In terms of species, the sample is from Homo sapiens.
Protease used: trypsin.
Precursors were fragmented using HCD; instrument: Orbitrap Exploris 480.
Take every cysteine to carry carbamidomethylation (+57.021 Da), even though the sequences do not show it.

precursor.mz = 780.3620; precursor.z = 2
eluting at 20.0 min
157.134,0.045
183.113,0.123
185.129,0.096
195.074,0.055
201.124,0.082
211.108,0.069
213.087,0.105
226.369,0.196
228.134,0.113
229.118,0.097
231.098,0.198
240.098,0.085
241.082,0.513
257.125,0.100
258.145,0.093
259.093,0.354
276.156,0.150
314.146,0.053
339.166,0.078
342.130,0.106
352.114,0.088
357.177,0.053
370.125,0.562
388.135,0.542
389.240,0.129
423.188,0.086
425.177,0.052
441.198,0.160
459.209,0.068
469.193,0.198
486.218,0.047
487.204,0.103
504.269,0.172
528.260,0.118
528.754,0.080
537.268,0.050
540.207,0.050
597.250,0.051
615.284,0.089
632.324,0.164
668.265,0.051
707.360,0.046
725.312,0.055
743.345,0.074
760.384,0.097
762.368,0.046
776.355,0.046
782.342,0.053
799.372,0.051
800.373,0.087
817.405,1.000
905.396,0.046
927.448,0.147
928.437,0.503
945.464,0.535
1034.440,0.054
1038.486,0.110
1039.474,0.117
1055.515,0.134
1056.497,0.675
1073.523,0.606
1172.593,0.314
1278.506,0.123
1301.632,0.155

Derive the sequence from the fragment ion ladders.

Given a precursor m/z of 780.3620 and a charge of 2+, the neutral mass equals 1558.709 Da.

We read the y series from the C-terminus, starting from water plus a proton (19.018):
y2 276.156: +257.138 = a gap (could be E + K, or R + T, in either order)
y3 389.240: +113.084 = L/I
y4 504.269: +115.029 = D
y5 632.324: +128.055 = Q
y6 760.384: +128.060 = Q
y7 817.405: +57.021 = G
y8 945.464: +128.059 = Q
y9 1073.523: +128.059 = Q
y10 1172.593: +99.070 = V
y11 1301.632: +129.039 = E
The whole peptide (MH+) lies 258.08 above the last y ion, matching perhaps E + E

For the b series, read from the N-terminus and start from a proton (1.007):
b2 259.093: +258.086 = perhaps E + E
b3 388.135: +129.042 = E
b4 487.204: +99.069 = V

Putting the steps together: [gap 258.086]EVQQGQQDL[gap 257.138]. This is not a full sequence. Read L as L or I.

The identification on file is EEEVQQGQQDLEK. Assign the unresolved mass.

Gap 258.086 -> EE (258.085)
Gap 257.138 -> EK (257.138)
Whole peptide: calculated 1558.711 Da, measured 1558.709.

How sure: 99%
Fragment annotation:
- 817.41: y7+
- 1056.50: y9-NH3+
- 1073.52: y9+
- 370.13: b3-H2O+
- 388.14: b3+
- 945.46: y8+
- 241.08: b2-H2O+
- 928.44: y8-NH3+
- 259.09: b2+
- 1172.59: y10+
- 469.19: b4-H2O+
- 231.10: a2+
- 504.27: y4+
- 632.32: y5+
- 1301.63: y11+
- 276.16: y2+
- 927.45: y8-H2O+
- 1055.52: y9-H2O+
- 389.24: y3+
- 528.26: y9-H2O++
- 228.13: internal VQ
- 487.20: b4+
- 257.13: internal QQ
- 760.38: y6+
- 229.12: internal EV
- 258.15: y2-H2O+
- 800.37: y7-NH3+
- 201.12: internal EV-CO
- 528.75: y9-NH3++
- 339.17: internal EVQ-H2O
- 211.11: internal EV-H2O
- 459.21: a4+
- 725.31: b6-H2O+
- 357.18: internal EVQ
- 314.15: internal QQG
- 597.25: b5-H2O+
- 537.27: y9++
- 486.22: internal EEVQ
Another precursor seems to contribute: LAVDEEENADNNTK [z=2] - b2+ 185.13, y7+ 776.36, y8+ 905.40, y9+ 1034.44, y11+ 1278.51